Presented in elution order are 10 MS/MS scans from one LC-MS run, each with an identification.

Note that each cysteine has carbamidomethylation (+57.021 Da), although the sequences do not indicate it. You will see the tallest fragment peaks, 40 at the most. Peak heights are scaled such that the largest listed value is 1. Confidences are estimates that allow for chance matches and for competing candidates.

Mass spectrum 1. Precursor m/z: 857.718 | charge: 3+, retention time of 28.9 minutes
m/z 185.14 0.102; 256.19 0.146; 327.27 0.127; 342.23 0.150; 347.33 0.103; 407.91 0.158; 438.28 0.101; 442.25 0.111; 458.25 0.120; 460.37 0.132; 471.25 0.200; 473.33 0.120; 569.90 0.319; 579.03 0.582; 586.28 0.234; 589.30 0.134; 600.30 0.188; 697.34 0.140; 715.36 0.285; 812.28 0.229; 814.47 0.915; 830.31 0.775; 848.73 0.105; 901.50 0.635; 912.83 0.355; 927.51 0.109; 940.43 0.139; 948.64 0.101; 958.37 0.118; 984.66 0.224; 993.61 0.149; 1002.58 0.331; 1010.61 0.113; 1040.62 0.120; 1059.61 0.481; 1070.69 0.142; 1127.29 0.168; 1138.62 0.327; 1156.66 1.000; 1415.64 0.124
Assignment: IAAAMQPDEEEDDPGTSPQELAEK
Confidence: 99%
Calculated monoisotopic mass: 2570.1330 Da
Neutral mass: 2570.132 Da
Peak identities: {"185.14": "b_2", "256.19": "b_3", "327.27": "b_4", "342.23": "b_7++", "347.33": "y_3", "407.91": "y_7++", "442.25": "y_4-H2O or y_8-H2O++", "458.25": "b_5", "460.37": "y_4", "579.03": "y_11++", "586.28": "b_6", "589.30": "y_5", "814.47": "y_7", "901.50": "y_8", "927.51": "b_9", "984.66": "y_18-H2O++ or y_9-H2O", "993.61": "y_18++", "1002.58": "y_9", "1059.61": "y_10", "1138.62": "y_11-H2O", "1156.66": "y_11", "1415.64": "b_13"}

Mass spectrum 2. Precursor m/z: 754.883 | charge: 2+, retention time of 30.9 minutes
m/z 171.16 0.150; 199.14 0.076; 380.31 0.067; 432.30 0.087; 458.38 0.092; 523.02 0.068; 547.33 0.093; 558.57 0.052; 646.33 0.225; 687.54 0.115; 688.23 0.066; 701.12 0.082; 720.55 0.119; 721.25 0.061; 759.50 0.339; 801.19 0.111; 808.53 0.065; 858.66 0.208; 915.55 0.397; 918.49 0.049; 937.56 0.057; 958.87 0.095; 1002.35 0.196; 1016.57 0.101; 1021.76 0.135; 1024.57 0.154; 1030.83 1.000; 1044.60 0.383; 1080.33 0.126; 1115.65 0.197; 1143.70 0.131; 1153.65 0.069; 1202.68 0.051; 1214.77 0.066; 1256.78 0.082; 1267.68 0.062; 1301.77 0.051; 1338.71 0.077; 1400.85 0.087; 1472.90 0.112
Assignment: AVANESESNFISIK
Confidence: 90%
Calculated monoisotopic mass: 1507.7518 Da
Neutral mass: 1507.751 Da
Peak identities: {"171.16": "b_2", "701.12": "b_7", "721.25": "y_6", "808.53": "y_7", "937.56": "y_8", "1024.57": "y_9", "1153.65": "y_10", "1267.68": "y_11", "1338.71": "y_12"}

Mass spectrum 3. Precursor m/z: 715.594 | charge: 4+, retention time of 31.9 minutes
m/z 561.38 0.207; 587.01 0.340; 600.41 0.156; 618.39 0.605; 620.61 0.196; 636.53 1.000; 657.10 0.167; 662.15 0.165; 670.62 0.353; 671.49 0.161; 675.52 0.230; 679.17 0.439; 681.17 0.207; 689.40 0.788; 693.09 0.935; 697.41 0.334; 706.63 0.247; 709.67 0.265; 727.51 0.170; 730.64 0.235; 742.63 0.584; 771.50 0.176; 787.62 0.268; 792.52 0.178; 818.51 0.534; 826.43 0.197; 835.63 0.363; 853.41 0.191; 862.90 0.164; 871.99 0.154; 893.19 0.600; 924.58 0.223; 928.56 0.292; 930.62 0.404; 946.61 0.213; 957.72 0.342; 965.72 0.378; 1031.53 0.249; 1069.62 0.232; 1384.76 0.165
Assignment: AGHDDRLPYM[+15.9949]VIVGEDEQEAGTVSVR
Confidence: 90%
Calculated monoisotopic mass: 2858.3505 Da
Neutral mass: 2858.347 Da
Peak identities: {"561.38": "y_5", "587.01": "b_10++", "600.41": "y_6-H2O", "618.39": "y_6", "636.53": "b_11++", "689.40": "y_7", "693.09": "b_12++", "742.63": "b_13++", "818.51": "y_8", "826.43": "b_15-H2O++", "835.63": "b_15++", "862.90": "b_24+++", "893.19": "b_16++", "928.56": "y_9-H2O", "946.61": "y_9", "957.72": "b_17++", "1384.76": "b_12"}

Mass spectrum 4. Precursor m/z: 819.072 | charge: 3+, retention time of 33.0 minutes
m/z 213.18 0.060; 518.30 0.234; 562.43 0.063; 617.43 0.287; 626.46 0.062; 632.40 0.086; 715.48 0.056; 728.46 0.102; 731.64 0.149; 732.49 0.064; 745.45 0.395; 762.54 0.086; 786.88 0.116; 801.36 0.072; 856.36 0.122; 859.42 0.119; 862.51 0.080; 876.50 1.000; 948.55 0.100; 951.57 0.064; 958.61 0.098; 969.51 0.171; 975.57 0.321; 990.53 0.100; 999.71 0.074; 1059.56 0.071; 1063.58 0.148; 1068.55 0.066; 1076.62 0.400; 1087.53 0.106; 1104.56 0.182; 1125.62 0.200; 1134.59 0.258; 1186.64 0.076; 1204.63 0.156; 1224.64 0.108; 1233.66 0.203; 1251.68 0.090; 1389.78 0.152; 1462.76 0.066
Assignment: VLYQQTEQGGFQTVMQVNTQR
Confidence: 99%
Calculated monoisotopic mass: 2454.1962 Da
Neutral mass: 2454.194 Da
Peak identities: {"213.18": "b_2", "518.30": "y_4", "617.43": "y_5", "626.46": "b_11++", "632.40": "b_5", "715.48": "b_6-H2O", "728.46": "y_6-NH3", "745.45": "y_6", "856.36": "b_15++", "859.42": "y_7-NH3", "862.51": "b_7", "876.50": "y_7", "958.61": "y_8-NH3", "969.51": "b_17++", "975.57": "y_8", "990.53": "b_8", "1059.56": "y_9-NH3", "1076.62": "y_9", "1087.53": "b_10-NH3", "1104.56": "b_10", "1186.64": "y_10-H2O", "1204.63": "y_10", "1233.66": "b_11-H2O", "1251.68": "b_11", "1462.76": "b_13-H2O"}

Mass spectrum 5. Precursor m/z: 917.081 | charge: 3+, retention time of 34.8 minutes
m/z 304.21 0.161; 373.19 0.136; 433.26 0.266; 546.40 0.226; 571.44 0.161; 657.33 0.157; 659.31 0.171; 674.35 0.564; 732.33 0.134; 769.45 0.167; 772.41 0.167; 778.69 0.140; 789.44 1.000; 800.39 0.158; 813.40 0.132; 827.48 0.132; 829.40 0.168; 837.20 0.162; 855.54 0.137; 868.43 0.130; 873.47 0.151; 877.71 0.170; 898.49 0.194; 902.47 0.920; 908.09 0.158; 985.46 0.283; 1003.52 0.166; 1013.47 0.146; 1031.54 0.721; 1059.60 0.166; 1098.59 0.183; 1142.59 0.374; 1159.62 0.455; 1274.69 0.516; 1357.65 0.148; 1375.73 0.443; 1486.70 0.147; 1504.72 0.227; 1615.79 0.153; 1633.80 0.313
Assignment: SAVDQGTQESIEETDQEIDQLEER
Confidence: 99%
Calculated monoisotopic mass: 2748.2210 Da
Neutral mass: 2748.221 Da
Peak identities: {"304.21": "y_2", "373.19": "b_4", "433.26": "y_3", "546.40": "y_4", "657.33": "y_5-NH3", "659.31": "b_7", "674.35": "y_5", "769.45": "b_8-H2O", "772.41": "y_6-NH3", "789.44": "y_6", "898.49": "b_9-H2O", "902.47": "y_7", "985.46": "b_10-H2O", "1003.52": "b_10", "1013.47": "y_8-H2O", "1031.54": "y_8", "1098.59": "b_11-H2O", "1142.59": "y_9-NH3", "1159.62": "y_9", "1274.69": "y_10", "1357.65": "y_11-H2O or b_13-NH3", "1375.73": "y_11", "1486.70": "y_12-H2O", "1504.72": "y_12", "1615.79": "y_13-H2O", "1633.80": "y_13"}

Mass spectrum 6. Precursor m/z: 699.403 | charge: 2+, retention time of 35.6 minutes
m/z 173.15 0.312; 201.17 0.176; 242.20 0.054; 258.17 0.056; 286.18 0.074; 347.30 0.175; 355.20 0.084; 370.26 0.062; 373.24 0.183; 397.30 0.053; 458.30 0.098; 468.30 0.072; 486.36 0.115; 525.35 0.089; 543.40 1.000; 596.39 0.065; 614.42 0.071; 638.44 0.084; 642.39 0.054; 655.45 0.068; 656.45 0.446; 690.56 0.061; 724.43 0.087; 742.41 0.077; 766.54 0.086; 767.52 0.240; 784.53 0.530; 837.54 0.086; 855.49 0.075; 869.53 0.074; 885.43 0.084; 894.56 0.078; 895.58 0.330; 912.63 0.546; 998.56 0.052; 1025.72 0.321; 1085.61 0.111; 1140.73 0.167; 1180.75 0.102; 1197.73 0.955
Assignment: SLGDLQQLPVSLK
Confidence: 99%
Calculated monoisotopic mass: 1396.7926 Da
Neutral mass: 1396.791 Da
Peak identities: {"173.15": "a_2", "201.17": "b_2", "242.20": "y_2-H2O", "258.17": "b_3", "347.30": "y_3", "355.20": "b_4-H2O", "373.24": "b_4", "458.30": "a_5", "468.30": "b_5-H2O", "486.36": "b_5", "525.35": "y_5-H2O", "543.40": "y_5", "596.39": "b_6-H2O", "614.42": "b_6", "638.44": "y_6-H2O", "656.45": "y_6", "690.56": "precursor-H2O++", "724.43": "b_7-H2O", "742.41": "b_7", "766.54": "y_7-H2O", "767.52": "y_7-NH3", "784.53": "y_7", "837.54": "b_8-H2O", "855.49": "b_8", "894.56": "y_8-H2O", "895.58": "y_8-NH3", "912.63": "y_8", "1025.72": "y_9", "1140.73": "y_10", "1180.75": "y_11-NH3", "1197.73": "y_11"}

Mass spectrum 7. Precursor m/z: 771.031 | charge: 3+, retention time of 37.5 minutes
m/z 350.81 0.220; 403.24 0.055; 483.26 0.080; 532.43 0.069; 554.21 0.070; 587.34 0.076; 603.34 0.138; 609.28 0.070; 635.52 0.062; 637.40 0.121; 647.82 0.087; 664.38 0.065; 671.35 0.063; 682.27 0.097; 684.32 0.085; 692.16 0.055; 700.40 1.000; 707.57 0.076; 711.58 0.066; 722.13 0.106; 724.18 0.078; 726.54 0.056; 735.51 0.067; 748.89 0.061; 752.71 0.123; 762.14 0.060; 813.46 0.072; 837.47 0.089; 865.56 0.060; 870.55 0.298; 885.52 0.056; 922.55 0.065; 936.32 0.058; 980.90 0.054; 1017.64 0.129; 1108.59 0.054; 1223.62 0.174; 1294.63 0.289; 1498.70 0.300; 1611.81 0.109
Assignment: GDDVLHPMGWDAFGLPAENAAK
Confidence: 99%
Calculated monoisotopic mass: 2310.0739 Da
Neutral mass: 2310.071 Da
Peak identities: {"350.81": "y_7++", "403.24": "y_4", "532.43": "y_5", "603.34": "y_6", "609.28": "a_6", "637.40": "b_6", "647.82": "b_12++", "700.40": "y_7", "724.18": "y_14++", "813.46": "y_8", "837.47": "a_8", "865.56": "b_8", "870.55": "y_9", "922.55": "b_9", "1017.64": "y_10", "1108.59": "b_10", "1223.62": "b_11", "1294.63": "b_12", "1498.70": "b_14", "1611.81": "b_15"}

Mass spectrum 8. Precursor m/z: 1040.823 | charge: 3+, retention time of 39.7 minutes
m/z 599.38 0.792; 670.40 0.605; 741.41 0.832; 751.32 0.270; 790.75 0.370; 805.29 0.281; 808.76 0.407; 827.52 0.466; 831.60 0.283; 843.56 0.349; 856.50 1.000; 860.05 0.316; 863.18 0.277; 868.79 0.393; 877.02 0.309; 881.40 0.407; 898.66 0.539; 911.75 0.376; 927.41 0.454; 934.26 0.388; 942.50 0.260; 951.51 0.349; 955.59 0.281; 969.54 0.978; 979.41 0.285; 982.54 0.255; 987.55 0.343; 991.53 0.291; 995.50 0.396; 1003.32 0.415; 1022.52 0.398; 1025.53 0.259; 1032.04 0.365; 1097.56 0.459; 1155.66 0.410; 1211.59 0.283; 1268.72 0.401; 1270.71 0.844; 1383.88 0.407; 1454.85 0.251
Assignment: VGGGGGGPPDFAQGGGPDADALDDALDAAPDVLR
Confidence: 90%
Calculated monoisotopic mass: 3119.4432 Da
Neutral mass: 3119.447 Da
Peak identities: {"599.38": "y_5", "670.40": "y_6", "741.41": "y_7", "751.32": "b_10", "856.50": "y_8", "927.41": "y_18++", "951.51": "b_12-H2O", "955.59": "y_19++", "969.54": "b_12 or y_9", "1032.04": "b_24-H2O++", "1097.56": "b_13", "1155.66": "y_11", "1211.59": "b_15", "1268.72": "b_16", "1270.71": "y_12", "1383.88": "y_13", "1454.85": "y_14"}

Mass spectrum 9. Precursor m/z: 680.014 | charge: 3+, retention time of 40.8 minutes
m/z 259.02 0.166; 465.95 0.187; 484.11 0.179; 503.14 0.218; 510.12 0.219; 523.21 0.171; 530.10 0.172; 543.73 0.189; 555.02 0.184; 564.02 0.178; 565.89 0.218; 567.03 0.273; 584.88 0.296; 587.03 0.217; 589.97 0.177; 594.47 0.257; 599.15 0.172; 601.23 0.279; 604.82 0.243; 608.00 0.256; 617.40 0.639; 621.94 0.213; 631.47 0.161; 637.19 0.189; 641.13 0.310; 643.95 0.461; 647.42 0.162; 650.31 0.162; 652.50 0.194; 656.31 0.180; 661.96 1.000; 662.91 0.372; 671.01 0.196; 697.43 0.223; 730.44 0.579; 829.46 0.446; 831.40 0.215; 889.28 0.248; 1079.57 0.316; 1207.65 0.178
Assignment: GAIEDTMLQSYVLNAVASR
Confidence: 90%
Calculated monoisotopic mass: 2037.0201 Da
Neutral mass: 2037.020 Da
Peak identities: {"503.14": "y_5", "604.82": "y_11++", "617.40": "y_6", "730.44": "y_7", "829.46": "y_8", "831.40": "b_8", "1079.57": "y_10", "1207.65": "y_11"}

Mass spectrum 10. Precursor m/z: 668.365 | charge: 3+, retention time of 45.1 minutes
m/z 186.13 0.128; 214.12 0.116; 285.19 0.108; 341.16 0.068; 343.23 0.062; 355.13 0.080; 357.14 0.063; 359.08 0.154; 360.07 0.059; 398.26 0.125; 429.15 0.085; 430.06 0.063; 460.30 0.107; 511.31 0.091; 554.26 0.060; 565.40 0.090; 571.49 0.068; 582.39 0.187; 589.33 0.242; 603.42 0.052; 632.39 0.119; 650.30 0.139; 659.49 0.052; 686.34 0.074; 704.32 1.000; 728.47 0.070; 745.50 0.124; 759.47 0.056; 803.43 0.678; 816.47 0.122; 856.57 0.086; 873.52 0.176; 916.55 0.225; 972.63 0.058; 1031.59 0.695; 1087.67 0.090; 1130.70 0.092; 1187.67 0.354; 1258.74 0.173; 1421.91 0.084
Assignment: NVALLAYAGVDLVDETLAR
Confidence: 99%
Calculated monoisotopic mass: 2002.0735 Da
Neutral mass: 2002.073 Da
Peak identities: {"186.13": "a_2", "214.12": "b_2", "285.19": "b_3", "341.16": "y_3-H2O", "398.26": "b_4", "460.30": "y_4", "511.31": "b_5", "565.40": "b_6-NH3", "571.49": "y_5-H2O", "582.39": "b_6", "589.33": "y_5", "650.30": "b_13++", "686.34": "y_6-H2O", "704.32": "y_6", "728.47": "b_7-NH3", "745.50": "b_7", "803.43": "y_7", "816.47": "b_8", "873.52": "b_9", "916.55": "y_8", "972.63": "b_10", "1031.59": "y_9", "1087.67": "b_11", "1130.70": "y_10", "1187.67": "y_11", "1258.74": "y_12", "1421.91": "y_13"}

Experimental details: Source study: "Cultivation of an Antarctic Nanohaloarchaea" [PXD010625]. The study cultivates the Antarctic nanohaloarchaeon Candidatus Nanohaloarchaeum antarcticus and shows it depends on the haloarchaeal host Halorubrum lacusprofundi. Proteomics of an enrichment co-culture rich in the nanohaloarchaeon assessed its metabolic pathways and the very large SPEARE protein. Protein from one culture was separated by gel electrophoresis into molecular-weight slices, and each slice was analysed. Digestion of the proteins employed trypsin. MS instrument: Orbitrap Fusion Lumos. Expect fragment mass errors of up to 0.5 m/z.